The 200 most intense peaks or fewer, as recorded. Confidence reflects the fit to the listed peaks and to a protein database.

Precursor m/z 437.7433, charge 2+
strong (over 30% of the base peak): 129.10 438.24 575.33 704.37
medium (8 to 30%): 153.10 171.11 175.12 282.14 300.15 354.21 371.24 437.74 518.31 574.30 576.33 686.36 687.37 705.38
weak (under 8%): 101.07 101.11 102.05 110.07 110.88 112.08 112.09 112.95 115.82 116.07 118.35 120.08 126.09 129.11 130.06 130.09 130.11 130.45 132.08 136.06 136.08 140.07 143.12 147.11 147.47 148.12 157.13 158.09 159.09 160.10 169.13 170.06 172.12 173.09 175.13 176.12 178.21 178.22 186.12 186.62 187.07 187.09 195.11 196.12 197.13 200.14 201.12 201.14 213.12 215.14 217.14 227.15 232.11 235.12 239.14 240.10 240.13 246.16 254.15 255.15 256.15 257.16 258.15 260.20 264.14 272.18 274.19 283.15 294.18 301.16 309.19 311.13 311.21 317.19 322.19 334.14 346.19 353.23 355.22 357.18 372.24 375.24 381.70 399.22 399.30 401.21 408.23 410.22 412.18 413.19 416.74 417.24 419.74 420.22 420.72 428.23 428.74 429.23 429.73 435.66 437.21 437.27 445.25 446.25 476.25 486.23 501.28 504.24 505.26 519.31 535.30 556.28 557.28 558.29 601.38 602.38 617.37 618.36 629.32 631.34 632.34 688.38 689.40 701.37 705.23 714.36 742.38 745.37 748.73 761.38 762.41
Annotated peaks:
101.11,imm(K)
102.05,imm(E)
112.09,imm(R-NH3)
120.08,imm(F)
143.12,a1
158.09,y1-NH3
169.13,internal PV-CO
171.11,b1
172.12,b1 13C
175.12,y1
176.12,y1 13C
187.07,internal EG
197.13,internal PV
274.19,y2
282.14,b2-H2O
283.15,b2-H2O 13C
300.15,b2
301.16,b2 13C
334.14,internal EGF
353.23,y3-H2O
354.21,y3-NH3
355.22,y3-NH3 13C
357.18,b3
371.24,y3
372.24,y3 13C
428.74,prec-H2O 2+
429.23,prec-NH3 2+
429.73,prec-NH3 2+ 13C
437.74,prec 2+
476.25,a4
486.23,b4-H2O
501.28,y4-NH3
504.24,b4
518.31,y4
519.31,y4 13C
575.33,y5
576.33,y5 13C
686.36,y6-H2O
704.37,y6
705.38,y6 13C
Proposed peptides:
1) (ac)-KEGFPVR, 90%
Elemental formula: C40H63N11O11
Monoisotopic mass: 873.4709 Da
Explained intensity: 56%
Bonds covered: 6 of 6
Precursor neutral mass: 873.472 Da

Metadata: Synthetic tryptic peptides representing human proteins were made in pools of about 1,000 peptides and measured by LC-MS/MS. Runs differ by peptide pool and by fragmentation method (HCD, CID, ETD, EThCD), to build a spectral library for deep-learning spectrum prediction. Conditions of this sample: run type: standard; material: synthetic tryptic peptide pool. Instrument: Orbitrap Fusion ETD (fragmentation by HCD). Source: synthetic peptides.